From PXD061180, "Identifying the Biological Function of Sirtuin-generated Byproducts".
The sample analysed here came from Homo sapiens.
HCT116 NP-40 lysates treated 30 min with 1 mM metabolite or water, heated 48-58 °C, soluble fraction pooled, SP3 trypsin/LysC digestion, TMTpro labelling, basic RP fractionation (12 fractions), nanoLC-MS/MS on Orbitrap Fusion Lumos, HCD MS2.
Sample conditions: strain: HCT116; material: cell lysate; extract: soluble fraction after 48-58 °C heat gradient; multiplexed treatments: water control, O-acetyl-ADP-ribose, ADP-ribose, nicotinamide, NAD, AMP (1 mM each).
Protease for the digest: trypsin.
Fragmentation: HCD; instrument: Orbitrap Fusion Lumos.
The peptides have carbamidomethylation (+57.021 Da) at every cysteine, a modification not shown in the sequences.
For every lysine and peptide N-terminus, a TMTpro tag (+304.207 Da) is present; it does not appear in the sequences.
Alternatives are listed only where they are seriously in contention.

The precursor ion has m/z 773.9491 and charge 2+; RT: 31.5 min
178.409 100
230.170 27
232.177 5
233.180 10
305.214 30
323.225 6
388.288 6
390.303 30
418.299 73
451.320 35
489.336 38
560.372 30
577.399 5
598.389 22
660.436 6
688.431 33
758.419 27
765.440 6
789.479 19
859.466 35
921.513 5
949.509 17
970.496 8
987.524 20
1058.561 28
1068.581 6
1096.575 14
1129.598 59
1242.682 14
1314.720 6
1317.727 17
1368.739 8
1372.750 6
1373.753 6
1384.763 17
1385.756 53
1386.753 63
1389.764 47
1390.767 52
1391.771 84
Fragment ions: 418.299: b_1, 1129.598: y_7, 489.336: b_2, 859.466: y_4, 451.320: y_1, 688.431: b_4, 560.372: b_3, 390.303: a_1, 305.214: intact tag, 1058.561: y_6, 758.419: y_3, 598.389: y_2, 987.524: y_5, 789.479: b_5, 949.509: b_6, 1096.575: b_7, 970.496: y_5-NH3, 765.440: p-NH3++, 660.436: a_4, 1068.581: a_7, 921.513: a_6
Possible peptides:
1) IAAQTCFK, probability 99%
Modifications: only the fixed ones
Theoretical neutral mass: 1545.8834 Da
Matched intensity: 50%
Protein match: Long-chain-fatty-acid--CoA ligase 4 (ACSL4, O60488)
Position in protein: 165-172
Taxon: Homo sapiens
Neutral mass: 1545.884 Da
Peptide ends: one end was not made by the enzyme
Order not shown by the fragments: none